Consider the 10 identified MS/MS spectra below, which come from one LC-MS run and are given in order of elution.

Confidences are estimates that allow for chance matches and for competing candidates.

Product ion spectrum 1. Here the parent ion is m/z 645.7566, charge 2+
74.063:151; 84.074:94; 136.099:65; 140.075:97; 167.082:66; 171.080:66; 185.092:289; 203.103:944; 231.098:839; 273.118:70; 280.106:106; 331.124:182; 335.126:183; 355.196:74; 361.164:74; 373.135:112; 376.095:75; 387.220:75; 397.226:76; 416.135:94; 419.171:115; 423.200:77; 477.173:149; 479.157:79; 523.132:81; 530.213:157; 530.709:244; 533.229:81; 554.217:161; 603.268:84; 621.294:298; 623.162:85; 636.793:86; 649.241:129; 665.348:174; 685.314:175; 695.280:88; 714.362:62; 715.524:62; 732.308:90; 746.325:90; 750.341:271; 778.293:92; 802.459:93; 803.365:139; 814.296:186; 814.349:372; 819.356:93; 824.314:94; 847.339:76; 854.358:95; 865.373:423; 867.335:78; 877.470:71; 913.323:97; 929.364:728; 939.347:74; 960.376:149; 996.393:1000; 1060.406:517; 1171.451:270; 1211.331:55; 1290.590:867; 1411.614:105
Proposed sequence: TEMDEM(+15.99)RDTF, high, 90%
Chemical formula: C51H79N13O22S2 | Precursor error: +6.4 ppm | Protein's organism: Homo sapiens | Observed mass: 1289.499 Da
Peaks accounted for: 203.103 is a2 | 231.098 is b2 | 419.171 is int M(+15.99)RD | 477.173 is b4 | 530.709 is y8 2+ | 554.217 is b9-H2O 2+ | 750.341 is y6-CH4SO | 814.349 is y6 | 865.373 is y7-CH4SO | 929.364 is y7 | 960.376 is b8-CH4SO | 1060.406 is y8 | 1171.451 is y9-H2O

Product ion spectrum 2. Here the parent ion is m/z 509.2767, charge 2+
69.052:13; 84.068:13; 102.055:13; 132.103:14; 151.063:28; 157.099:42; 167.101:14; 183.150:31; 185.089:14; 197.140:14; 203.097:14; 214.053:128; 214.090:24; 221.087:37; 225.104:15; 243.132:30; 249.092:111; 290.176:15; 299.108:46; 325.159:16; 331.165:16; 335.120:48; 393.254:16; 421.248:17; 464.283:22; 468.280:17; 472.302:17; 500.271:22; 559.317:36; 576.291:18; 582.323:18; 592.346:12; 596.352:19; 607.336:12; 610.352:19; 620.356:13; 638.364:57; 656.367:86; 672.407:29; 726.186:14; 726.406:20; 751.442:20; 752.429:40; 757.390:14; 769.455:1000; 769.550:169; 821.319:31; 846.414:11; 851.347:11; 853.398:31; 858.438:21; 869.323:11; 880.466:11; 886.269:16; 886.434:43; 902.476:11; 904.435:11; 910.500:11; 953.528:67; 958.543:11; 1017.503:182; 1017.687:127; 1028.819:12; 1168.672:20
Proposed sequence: TM(+15.99)PIRAAEL, very high, 99%
Chemical formula: C43H76N12O14S | Precursor error: +6.3 ppm | Protein's organism: Homo sapiens | Observed mass: 1016.539 Da
Peaks accounted for: 102.055 is imm. E | 132.103 is y1 | 243.132 is y2-H2O | 249.092 is b2 | 500.271 is parent-H2O 2+ | 559.317 is y5 | 638.364 is int PIRAAE | 672.407 is y6 | 751.442 is y7-H2O | 752.429 is y7-NH3 | 757.390 is b7 | 769.455 is y7 | 886.434 is b8

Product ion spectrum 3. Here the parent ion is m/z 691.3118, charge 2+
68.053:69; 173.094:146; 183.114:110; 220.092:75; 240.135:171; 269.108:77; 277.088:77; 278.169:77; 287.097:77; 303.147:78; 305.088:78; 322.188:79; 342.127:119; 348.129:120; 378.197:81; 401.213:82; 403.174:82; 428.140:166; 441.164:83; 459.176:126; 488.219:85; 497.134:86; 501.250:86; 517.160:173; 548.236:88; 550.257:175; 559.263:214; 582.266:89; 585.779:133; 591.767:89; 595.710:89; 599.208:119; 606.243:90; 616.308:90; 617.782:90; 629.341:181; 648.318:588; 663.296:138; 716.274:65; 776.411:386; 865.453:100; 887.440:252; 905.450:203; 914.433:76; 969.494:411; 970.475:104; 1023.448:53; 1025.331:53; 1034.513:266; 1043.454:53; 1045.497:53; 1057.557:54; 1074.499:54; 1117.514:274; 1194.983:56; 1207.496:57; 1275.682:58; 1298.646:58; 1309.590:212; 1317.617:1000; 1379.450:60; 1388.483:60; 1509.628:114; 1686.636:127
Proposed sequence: AEM(+15.99)EEKYYRF, very high, 99%
Chemical formula: C62H88N14O20S | Precursor error: +5.1 ppm | Protein's organism: Homo sapiens | Observed mass: 1380.609 Da
Peaks accounted for: 173.094 is a2 | 322.188 is y2 | 348.129 is b3 | 550.257 is int EEKY | 582.266 is y8-H2O 2+ | 648.318 is y4 | 776.411 is y5 | 887.440 is y6-H2O | 905.450 is y6 | 1034.513 is y7

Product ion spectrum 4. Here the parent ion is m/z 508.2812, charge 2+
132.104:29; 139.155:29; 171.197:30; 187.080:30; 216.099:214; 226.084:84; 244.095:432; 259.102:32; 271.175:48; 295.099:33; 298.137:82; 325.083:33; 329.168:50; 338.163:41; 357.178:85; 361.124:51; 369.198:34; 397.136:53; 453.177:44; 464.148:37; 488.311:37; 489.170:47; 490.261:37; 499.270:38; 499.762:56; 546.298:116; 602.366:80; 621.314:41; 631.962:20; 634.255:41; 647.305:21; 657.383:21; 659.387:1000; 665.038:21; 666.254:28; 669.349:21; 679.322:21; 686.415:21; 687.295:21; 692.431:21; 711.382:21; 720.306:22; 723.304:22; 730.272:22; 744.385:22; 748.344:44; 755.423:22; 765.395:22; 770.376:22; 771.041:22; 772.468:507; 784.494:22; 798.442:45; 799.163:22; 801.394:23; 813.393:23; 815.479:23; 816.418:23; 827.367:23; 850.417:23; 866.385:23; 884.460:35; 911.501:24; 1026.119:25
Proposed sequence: NEIGGGSIRI, very high, 99%
Chemical formula: C42H74N14O15 | Precursor error: +2.0 ppm | Protein's organism: Homo sapiens | Observed mass: 1014.548 Da
Peaks accounted for: 132.104 is y1 | 216.099 is a2 | 226.084 is b2-H2O | 244.095 is b2 | 271.175 is y2-NH3 | 357.178 is b3 | 488.311 is y4 | 499.270 is parent-H2O 2+ | 499.762 is parent-NH3 2+ | 602.366 is y6 | 659.387 is y7 | 772.468 is y8 | 884.460 is b9

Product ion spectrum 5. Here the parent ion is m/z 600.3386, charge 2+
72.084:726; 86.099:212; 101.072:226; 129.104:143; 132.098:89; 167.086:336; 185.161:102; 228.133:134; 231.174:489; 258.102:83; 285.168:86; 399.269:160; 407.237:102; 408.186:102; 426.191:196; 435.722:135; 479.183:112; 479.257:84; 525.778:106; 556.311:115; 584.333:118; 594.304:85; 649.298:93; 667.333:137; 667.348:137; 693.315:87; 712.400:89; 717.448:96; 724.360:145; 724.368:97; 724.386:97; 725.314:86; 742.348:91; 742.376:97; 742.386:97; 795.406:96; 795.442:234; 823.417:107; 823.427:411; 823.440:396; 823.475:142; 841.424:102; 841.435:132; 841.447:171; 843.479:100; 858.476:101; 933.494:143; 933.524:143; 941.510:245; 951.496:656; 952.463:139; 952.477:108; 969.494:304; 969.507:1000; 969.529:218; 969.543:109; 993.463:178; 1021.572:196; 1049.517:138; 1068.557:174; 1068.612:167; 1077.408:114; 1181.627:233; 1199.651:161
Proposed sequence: QEKGIEGVQVI, very high, 99%
Chemical formula: C52H90N14O18 | Precursor error: +5.7 ppm | Protein's organism: Homo sapiens | Observed mass: 1198.663 Da
Peaks accounted for: 86.099 is imm. L/I | 101.072 is a1 | 231.174 is y2 | 426.191 is b4-NH3 | 525.778 is b10-H2O 2+ | 556.311 is b5 | 667.348 is b6-H2O | 724.360 is b7-H2O | 742.376 is b7 | 823.427 is b8-H2O | 841.447 is b8 | 941.510 is a9 | 951.496 is b9-H2O | 952.477 is b9-NH3 | 969.494 is b9 | 1068.557 is b10

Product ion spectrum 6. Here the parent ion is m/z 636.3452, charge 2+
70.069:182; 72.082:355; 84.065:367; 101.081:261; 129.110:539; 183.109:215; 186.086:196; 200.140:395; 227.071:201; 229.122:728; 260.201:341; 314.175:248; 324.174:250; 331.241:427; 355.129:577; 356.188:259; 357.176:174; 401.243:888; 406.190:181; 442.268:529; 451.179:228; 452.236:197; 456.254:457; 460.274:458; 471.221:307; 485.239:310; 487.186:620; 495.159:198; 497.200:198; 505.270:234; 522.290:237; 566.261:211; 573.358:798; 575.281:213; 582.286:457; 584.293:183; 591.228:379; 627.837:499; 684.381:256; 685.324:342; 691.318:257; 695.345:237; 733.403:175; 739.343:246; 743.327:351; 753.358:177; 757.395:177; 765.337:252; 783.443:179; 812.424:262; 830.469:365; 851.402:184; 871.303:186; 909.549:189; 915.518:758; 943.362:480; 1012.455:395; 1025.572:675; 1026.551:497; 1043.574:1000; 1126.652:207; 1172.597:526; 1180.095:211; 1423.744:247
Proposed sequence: VEQDQVLEAKL, high, 90%
Chemical formula: C55H94N14O20 | Precursor error: -0.8 ppm | Protein's organism: Homo sapiens | Observed mass: 1270.676 Da
Peaks accounted for: 72.082 is imm. V | 229.122 is b2 | 260.201 is y2 | 357.176 is b3 | 442.268 is y4-H2O | 460.274 is y4 | 471.221 is int QDQV | 522.290 is y9 2+ | 573.358 is y5 | 627.837 is parent-NH3 2+ | 812.424 is b7 | 915.518 is y8 | 1025.572 is y9-H2O | 1026.551 is y9-NH3 | 1043.574 is y9 | 1172.597 is y10

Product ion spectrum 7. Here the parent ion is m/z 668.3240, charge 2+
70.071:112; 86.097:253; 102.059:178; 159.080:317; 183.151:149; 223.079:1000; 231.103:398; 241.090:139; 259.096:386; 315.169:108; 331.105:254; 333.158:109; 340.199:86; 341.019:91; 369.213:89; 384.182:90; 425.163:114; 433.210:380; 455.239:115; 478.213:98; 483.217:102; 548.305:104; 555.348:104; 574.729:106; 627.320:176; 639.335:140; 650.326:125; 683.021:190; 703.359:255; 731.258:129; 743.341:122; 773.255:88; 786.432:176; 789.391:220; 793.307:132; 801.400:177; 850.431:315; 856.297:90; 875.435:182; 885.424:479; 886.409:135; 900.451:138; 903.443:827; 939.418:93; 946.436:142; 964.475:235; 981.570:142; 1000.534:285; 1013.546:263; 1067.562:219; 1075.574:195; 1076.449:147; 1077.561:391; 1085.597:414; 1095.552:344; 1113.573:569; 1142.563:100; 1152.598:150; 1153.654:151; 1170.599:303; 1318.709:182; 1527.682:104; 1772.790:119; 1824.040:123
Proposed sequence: EELNFRNPLGM(+15.99), very high, 99%
Chemical formula: C57H90N16O19S | Precursor error: +3.4 ppm | Protein's organism: Homo sapiens | Observed mass: 1334.633 Da
Peaks accounted for: 86.097 is imm. L/I | 223.079 is y2 | 231.103 is a2 | 259.096 is b2 | 433.210 is y4 | 703.359 is y6 | 786.432 is y7-CH4SO | 789.391 is b6 | 850.431 is y7 | 885.424 is b7-H2O | 886.409 is b7-NH3 | 903.443 is b7 | 964.475 is y8 | 1077.561 is y9 | 1095.552 is b9-H2O | 1113.573 is b9 | 1152.598 is b10-H2O | 1170.599 is b10

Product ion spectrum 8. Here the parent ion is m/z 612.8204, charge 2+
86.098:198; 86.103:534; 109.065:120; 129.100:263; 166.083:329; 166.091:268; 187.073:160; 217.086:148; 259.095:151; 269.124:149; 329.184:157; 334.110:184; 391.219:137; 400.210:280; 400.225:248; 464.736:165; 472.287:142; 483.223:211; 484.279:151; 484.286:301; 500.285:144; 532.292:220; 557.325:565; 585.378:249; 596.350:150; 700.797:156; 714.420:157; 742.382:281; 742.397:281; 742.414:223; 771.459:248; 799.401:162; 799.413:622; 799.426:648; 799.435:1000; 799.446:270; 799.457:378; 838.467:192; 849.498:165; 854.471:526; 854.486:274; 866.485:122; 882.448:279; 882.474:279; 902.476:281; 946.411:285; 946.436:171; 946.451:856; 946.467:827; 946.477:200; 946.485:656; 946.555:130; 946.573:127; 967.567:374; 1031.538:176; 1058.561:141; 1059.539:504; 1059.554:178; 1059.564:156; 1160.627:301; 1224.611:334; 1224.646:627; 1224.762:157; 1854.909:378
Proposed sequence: RETLLEGM(+15.99)LF, very high, 99%
Chemical formula: C54H89N13O17S | Precursor error: +3.5 ppm | Protein's organism: Homo sapiens | Observed mass: 1223.626 Da
Peaks accounted for: 86.098 is imm. L/I | 166.083 is y1 | 269.124 is b2-NH3 | 334.110 is int EGM(+15.99) | 391.219 is b7-H2O 2+ | 400.225 is b7 2+ | 464.736 is b8-H2O 2+ | 472.287 is a4 | 483.223 is y4 | 500.285 is b4 | 596.350 is b5-NH3 | 714.420 is a6 | 742.414 is b6 | 799.435 is b7 | 882.474 is b8-CH4SO | 946.467 is b8 | 1059.554 is b9

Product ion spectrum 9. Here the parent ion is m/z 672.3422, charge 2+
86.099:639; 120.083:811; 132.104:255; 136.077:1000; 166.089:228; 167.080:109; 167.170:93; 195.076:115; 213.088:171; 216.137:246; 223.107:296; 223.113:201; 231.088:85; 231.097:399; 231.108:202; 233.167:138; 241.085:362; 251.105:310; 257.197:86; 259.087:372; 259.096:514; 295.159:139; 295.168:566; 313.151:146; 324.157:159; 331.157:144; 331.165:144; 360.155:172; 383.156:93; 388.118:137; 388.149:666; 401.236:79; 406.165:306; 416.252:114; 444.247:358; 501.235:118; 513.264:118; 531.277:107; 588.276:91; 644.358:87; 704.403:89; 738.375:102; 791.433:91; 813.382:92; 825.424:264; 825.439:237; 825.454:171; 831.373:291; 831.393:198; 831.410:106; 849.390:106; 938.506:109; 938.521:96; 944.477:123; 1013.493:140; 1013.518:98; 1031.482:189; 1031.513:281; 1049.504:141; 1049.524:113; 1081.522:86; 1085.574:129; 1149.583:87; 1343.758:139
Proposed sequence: EEFLSKDISYL, very high, 99%
Chemical formula: C62H94N12O21 | Precursor error: +3.1 ppm | Protein's organism: Homo sapiens | Observed mass: 1342.670 Da
Peaks accounted for: 86.099 is imm. L/I | 120.083 is imm. F | 132.104 is y1 | 136.077 is imm. Y | 216.137 is int SK | 231.097 is a2 | 241.085 is b2-H2O | 251.105 is int SY | 259.096 is b2 | 295.168 is y2 | 313.151 is int SKD-H2O | 331.165 is int SKD | 388.149 is b3-H2O | 406.165 is b3 | 444.247 is int LSKD | 501.235 is b4-H2O | 588.276 is b5-H2O | 825.439 is y7 | 831.393 is b7-H2O | 849.390 is b7 | 938.521 is y8 | 944.477 is b8-H2O | 1031.513 is b9-H2O | 1049.524 is b9 | 1085.574 is y9

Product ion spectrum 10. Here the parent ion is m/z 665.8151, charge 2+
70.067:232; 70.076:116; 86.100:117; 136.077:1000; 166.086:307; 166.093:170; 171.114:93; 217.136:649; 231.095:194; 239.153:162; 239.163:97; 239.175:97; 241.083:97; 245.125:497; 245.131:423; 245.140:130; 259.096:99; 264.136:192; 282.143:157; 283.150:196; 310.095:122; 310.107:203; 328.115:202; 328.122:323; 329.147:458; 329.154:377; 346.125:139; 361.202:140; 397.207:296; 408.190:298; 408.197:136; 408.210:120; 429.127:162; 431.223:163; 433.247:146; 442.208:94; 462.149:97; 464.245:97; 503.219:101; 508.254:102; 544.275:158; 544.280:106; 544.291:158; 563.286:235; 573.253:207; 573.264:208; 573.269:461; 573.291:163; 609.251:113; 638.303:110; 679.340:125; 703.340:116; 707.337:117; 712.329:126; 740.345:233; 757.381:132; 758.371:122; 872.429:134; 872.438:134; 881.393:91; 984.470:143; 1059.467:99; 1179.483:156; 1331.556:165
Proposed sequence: EESLPTTPFYF, very high, 99%
Chemical formula: C64H87N11O20 | Precursor error: +2.1 ppm | Protein's organism: Homo sapiens | Observed mass: 1329.616 Da
Peaks accounted for: 70.067 is imm. P | 136.077 is imm. Y | 166.086 is y1 | 231.095 is a2 | 241.083 is b2-H2O | 259.096 is b2 | 328.115 is b3-H2O | 329.147 is y2 | 346.125 is b3 | 397.207 is int PTTP | 408.190 is int PFY | 544.275 is int PTTPF | 573.269 is y4 | 707.337 is int PTTPFY | 740.345 is b7-H2O | 758.371 is b7 | 872.429 is y7 | 984.470 is b9-H2O

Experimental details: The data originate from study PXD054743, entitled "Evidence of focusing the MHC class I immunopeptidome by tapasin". The sample was sourced from Homo sapiens. The study asks whether the peptide-editing chaperone tapasin focuses the MHC class I peptide repertoire toward high-affinity ligands. MHC class I peptides were eluted from 721.220 cells engineered to express tapasin and one of three closely related allomorphs: HLA-B*44:02 (tapasin dependent), HLA-B*44:05 (tapasin independent) or HLA-B*44:05 W147A (tapasin dependent). The peptides of each line were fractionated into pools and analysed by mass spectrometry. Recorded for this sample: strain: LCL 721.220; material: B-lymphoblast cell line; genotype: HLA-B*44:05 with tapasin; extract: MHC class I immunoaffinity purified peptides, acid eluted; fraction: 6. Protease: none. The measurements were made on TripleTOF 5600.